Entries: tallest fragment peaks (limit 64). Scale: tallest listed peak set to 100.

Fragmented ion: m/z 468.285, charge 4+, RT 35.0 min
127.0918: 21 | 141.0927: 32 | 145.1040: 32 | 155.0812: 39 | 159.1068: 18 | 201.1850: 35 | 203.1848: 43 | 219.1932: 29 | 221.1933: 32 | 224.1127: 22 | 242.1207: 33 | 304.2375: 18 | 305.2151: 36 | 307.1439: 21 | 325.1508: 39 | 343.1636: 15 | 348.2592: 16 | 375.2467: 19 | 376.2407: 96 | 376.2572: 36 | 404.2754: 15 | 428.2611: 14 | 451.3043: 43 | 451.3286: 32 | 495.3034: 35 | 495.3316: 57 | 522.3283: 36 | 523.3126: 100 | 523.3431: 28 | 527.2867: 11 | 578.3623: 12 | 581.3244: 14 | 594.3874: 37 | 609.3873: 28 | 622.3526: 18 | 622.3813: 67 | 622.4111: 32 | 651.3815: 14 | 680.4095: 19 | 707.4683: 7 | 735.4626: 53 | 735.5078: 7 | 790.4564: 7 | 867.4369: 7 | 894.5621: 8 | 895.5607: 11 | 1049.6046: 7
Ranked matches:
#1 (itraq8)-AFVLPGSTIASAK(itraq8) | 0.99
Elemental formula: C72[13C]14H144N20[15N]2O23 | Calculated mass: 1869.1185 Da | Explained intensity: 39% | Bond coverage: 8 of 12 | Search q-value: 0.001 | Protein: Cobalamin adenosyltransferase (TEU_09580, A0A097QVR0) | Position in protein: 102-114 | Residues whose order the peaks leave open: P5-S7, T8-I9, S11-A12
Matched peaks: 305.2151 (cleaved tag), 343.1636 (PGST internal), 348.2592 (a1), 376.2572 (b1), 451.3286 (y1), 495.3316 (a2), 523.3126 (b2), 527.2867 (PGSTIA internal), 594.3874 (a3), 609.3873 (y3), 622.3813 (b3), 680.4095 (y4), 707.4683 (a4), 735.4626 (b4), 894.5621 (y6)

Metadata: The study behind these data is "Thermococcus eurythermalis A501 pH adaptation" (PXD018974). Sample origin: Thermococcus eurythermalis. Recorded for this sample: strain: A501; material: cells; medium: Thermococcales rich medium; time: mid-exponential phase; mixed conditions: pH 4, pH 7 (control), pH 9; genome: CP008887-CP008888. Digest: trypsin. The spectra were recorded on TripleTOF 5600.